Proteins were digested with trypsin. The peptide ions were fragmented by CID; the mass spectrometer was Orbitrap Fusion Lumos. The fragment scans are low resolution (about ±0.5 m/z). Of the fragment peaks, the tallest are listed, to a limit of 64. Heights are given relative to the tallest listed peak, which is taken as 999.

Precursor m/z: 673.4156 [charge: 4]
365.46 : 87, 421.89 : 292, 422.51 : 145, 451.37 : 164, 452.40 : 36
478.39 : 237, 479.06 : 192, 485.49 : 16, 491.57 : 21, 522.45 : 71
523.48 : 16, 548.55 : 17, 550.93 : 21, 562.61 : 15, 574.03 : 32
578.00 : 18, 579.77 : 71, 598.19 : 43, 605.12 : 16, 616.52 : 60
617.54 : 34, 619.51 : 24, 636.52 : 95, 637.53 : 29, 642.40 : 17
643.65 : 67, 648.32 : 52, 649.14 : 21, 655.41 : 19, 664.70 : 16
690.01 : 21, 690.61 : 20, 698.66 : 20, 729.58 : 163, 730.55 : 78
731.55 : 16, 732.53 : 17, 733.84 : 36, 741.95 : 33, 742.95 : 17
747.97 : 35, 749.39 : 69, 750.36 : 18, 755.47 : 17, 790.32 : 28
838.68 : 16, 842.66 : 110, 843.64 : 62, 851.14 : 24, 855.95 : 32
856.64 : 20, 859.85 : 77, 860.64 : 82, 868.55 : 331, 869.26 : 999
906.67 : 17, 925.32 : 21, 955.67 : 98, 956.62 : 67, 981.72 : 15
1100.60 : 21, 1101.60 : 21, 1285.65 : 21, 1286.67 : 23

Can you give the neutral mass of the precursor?
First m/z − 1.00728, then × 4: 2689.633 Da.

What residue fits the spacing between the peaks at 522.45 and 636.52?
The two peaks differ by 114.07; this matches asparagine (N), residue mass 114.04.

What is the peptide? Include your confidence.
(tmtpro)-TPIIIIPAATTSLITMLNAK(tmtpro) (very strong, 99%)

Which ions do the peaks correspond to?
365.46: b4²⁺
421.89: b5²⁺
451.37: y1
452.40: y1 isotope
478.39: b6²⁺
491.57: y6²⁺
522.45: y2
523.48: y2 isotope
616.52: b3
619.51: y3-NH3
636.52: y3
637.53: y3 isotope
698.66: y10²⁺
729.58: b4
730.55: b4 isotope
842.66: b5
843.64: b5 isotope
868.55: y14²⁺
925.32: y15²⁺
955.67: b6
956.62: b6 isotope

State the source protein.
Parafibromin (CDC73, Q6P1J9), residues 359 to 378.

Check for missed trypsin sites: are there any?
None present.

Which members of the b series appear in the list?
b3, b4, b5 and b6.